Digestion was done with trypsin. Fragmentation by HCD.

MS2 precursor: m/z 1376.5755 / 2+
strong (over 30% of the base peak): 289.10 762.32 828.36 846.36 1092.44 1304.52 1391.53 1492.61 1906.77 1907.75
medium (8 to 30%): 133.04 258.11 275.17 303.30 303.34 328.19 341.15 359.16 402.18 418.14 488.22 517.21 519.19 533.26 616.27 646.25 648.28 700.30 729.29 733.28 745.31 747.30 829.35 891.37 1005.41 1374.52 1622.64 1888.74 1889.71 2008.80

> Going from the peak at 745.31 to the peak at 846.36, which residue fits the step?
The gap equals 101.05 and corresponds to threonine (T), which has a residue mass of 101.05.

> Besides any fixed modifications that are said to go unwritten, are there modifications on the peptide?
Yes, as follows: carbamidomethylation on C4.

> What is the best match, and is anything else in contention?
1) VDLC(+57.02)QETPSTETSPDSNEGGDEEQK	secure, 99%

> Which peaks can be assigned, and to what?
133.04 is imm(C(cam)) | 258.11 is internal-QE | 275.17 is y2 | 289.10 is internal-C(+57.02)Q | 328.19 is b3 | 341.15 is internal-QET-H2O | 359.16 is internal-QET | 402.18 is internal-LC(+57.02)Q | 418.14 is internal-C(+57.02)QE | 488.22 is b4 | 519.19 is internal-C(+57.02)QET | 533.26 is y4 | 616.27 is b5 | 648.28 is y5 | 745.31 is b6 | 762.32 is y7 | 828.36 is b7-H2O | 829.35 is b7-NH3 | 846.36 is b7 | 891.37 is y8 | 1005.41 is y9 | 1092.44 is y10 | 1304.52 is y12 | 1374.52 is y13-NH3 | 1391.53 is y13 | 1492.61 is y14 | 1888.74 is y18-H2O | 1906.77 is y18

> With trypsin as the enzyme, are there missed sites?
No, none.

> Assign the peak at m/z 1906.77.
The ion y18 accounts for m/z 1906.77: the last 18 residues (PSTETSPDSNEGGDEEQK), charge 1+.